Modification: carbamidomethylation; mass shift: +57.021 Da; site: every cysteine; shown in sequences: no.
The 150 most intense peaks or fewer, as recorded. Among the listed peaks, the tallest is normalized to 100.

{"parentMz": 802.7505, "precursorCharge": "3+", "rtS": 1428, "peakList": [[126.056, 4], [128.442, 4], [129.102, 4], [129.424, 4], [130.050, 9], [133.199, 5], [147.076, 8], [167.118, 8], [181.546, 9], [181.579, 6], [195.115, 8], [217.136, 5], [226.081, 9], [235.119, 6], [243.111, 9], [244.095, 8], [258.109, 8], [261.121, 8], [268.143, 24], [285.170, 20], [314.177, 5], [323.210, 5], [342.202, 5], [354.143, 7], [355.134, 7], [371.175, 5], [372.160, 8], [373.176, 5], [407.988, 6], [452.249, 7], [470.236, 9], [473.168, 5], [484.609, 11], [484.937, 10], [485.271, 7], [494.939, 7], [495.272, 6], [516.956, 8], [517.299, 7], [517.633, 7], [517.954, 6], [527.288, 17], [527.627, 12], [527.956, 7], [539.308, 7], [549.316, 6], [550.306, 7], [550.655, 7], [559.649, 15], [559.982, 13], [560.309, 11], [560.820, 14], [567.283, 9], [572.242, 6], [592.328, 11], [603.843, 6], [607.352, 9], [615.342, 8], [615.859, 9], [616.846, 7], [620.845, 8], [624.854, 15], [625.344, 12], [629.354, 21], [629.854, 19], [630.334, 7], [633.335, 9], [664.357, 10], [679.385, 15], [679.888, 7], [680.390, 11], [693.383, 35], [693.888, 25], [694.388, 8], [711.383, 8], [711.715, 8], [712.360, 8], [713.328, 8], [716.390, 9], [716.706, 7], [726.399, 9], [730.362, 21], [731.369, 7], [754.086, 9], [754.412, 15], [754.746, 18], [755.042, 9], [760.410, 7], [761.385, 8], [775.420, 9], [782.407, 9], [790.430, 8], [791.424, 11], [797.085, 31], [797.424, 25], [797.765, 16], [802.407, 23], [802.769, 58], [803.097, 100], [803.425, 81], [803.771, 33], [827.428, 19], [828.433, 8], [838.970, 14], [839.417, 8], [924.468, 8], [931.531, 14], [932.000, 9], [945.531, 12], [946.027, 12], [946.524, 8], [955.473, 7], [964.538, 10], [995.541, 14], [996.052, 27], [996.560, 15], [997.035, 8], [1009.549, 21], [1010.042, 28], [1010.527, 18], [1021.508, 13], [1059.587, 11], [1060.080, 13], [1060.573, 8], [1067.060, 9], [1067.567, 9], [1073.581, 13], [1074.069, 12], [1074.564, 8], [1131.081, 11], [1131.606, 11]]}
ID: QRPPKPGGHHRHPPPPPFQNQ
Estimated confidence: 0.90
PTMs: none
Molecular formula: C108H160N38O26
Bond coverage: 9 of 20
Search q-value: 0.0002
Source protein: Proline-rich protein 4 (PRR4, Q16378)
Location: 71-91
Precursor neutral mass: 2405.230 Da
Order not fixed by the main ion series: Q1-R2, P3-R11, P16-F18
Peak identities: y1-17 at 130.050; y1 at 147.076; y2-18 at 243.111; y2-17 at 244.095; y2 at 261.121; b2-17 at 268.143; b2 at 285.170; internal PPK at 323.210; y3-17 at 372.160; b11^2 at 624.854; internal PPPPFQ at 664.357; b12^2 at 693.383; b12^2+i at 693.888; b12^2+2i at 694.388; y6-17 at 713.328; y6 at 730.362; y6+i at 731.369; b14^2 at 790.430; p-17^3 at 797.085; p-17^3+i at 797.424; p-17^3+2i at 797.765; y7 at 827.428; y7+i at 828.433; b15^2 at 838.970; y8 at 924.468; b18^2 at 1009.549; b18^2+i at 1010.042; y9 at 1021.508; b19^2 at 1073.581; y20-17^2 at 1131.081

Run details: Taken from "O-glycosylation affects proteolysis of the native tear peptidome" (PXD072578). organism=Homo sapiens. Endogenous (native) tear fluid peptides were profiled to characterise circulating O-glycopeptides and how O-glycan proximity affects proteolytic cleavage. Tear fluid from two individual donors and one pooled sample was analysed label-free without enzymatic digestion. Conditions of this sample: material: tear fluid; extract: endogenous peptides (10 kDa filtrate). The peptides under study were measured in the absence of a protease digestion step. For these measurements the instrument was Orbitrap Eclipse and fragmentation was done by HCD.